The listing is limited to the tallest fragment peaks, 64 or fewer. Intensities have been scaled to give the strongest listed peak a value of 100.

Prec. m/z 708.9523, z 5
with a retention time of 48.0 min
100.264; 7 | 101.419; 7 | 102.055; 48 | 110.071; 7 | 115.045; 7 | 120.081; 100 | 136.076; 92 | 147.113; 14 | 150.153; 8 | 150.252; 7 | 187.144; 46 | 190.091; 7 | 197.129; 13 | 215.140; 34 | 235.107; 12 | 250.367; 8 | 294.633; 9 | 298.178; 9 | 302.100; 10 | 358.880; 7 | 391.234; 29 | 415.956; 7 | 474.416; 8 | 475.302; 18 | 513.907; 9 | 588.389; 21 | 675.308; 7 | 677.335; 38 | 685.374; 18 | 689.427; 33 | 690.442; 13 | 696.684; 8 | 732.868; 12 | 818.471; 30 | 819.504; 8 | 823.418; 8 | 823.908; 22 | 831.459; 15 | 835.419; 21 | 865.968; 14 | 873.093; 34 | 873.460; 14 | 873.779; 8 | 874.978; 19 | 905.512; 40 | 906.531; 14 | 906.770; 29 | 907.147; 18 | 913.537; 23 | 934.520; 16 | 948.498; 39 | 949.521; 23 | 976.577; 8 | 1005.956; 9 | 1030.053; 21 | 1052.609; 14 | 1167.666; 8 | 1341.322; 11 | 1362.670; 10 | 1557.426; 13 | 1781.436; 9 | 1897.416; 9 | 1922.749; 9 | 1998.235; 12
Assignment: (ac)-RALSSQHQARIEIESFYEGEDFSETLTRAK, probability 90%
Modified residues: acetylation on the N-terminus
Molecular formula: C153H238N44O53
Matched intensity: 47%
Bond coverage: 11 of 29
Protein: Endoplasmic reticulum chaperone BiP (HSPA5, P11021)
Residues: 297-326
Precursor neutral mass: 3539.725 Da
Order not shown by the fragments: R1-Q6, H7-E14, Y17-E18, G19-F22, T27-A29
Peak annotations: 102.06 [E immonium], 110.07 [H immonium], 120.08 [F immonium], 136.08 [Y immonium], 147.11 [y1], 302.10 [int GED], 475.30 [y4], 588.39 [y5], 677.34 [y12++], 685.37 [b6], 689.43 [y6], 732.87 [y13-H2O++], 818.47 [y7], 831.46 [b14++], 865.97 [b15-H2O++], 874.98 [b15++], 905.51 [y8], 948.50 [b16++]

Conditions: Species sampled: Homo sapiens. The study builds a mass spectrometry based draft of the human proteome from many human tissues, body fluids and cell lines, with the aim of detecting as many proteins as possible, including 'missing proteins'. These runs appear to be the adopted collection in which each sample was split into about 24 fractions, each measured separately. Proteolysis: trypsin. Fragmentation was done with HCD.